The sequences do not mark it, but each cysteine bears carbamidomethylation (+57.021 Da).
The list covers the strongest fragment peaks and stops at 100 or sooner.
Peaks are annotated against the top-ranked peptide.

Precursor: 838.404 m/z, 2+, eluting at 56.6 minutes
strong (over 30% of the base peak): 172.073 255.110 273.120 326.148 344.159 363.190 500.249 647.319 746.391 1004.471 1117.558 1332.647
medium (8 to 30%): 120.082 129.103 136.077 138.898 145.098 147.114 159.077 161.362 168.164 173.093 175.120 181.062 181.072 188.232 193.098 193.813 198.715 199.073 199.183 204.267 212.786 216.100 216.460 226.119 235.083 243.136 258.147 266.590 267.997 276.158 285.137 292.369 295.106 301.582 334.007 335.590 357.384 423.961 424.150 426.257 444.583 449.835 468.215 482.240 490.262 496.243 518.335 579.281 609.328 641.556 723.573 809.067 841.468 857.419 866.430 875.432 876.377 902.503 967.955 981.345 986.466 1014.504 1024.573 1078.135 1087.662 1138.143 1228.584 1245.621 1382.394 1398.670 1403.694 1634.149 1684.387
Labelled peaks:
- 255.11: b3-18
- 500.25: y4
- 326.15: b4-18
- 1004.47: y8
- 647.32: y5
- 1332.65: y11
- 1117.56: y9
- 273.12: b3
- 746.39: y6
- 363.19: y3
- 344.16: b4
- 172.07: b2
- 120.08: imm(F)
- 875.43: y7
- 216.10: internal-SQ
- 147.11: y1
- 986.47: y8-18
- 1403.69: y12
- 243.14: internal-LE
- 1228.58: y10-17
- 159.08: internal-AS
- 482.24: y4-18
- 857.42: y7-18
- 173.09: internal-AT
- 285.14: internal-FH
- 258.15: y2-18
- 145.10: internal-AT-28
- 276.16: y2
- 129.10: y1-18
- 1245.62: y10
Ranked matches:
1) [+43.0058]-GATASQLEEVFHSEK (high)
Monoisotopic mass: 1674.7849 Da
Intensity explained: 56%
Organism: Homo sapiens
Neutral mass: 1674.793 Da

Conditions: The biological material was derived from Homo sapiens. Experimental condition: clinical group: histologically normal; time: adult; material: esophagus; extract: basic reversed-phase peptide fractionation; method: basic reversed-phase fractionation, LTQ Orbitrap Elite; fraction: 15. The proteins had been digested by trypsin. Fragment ions were generated by HCD.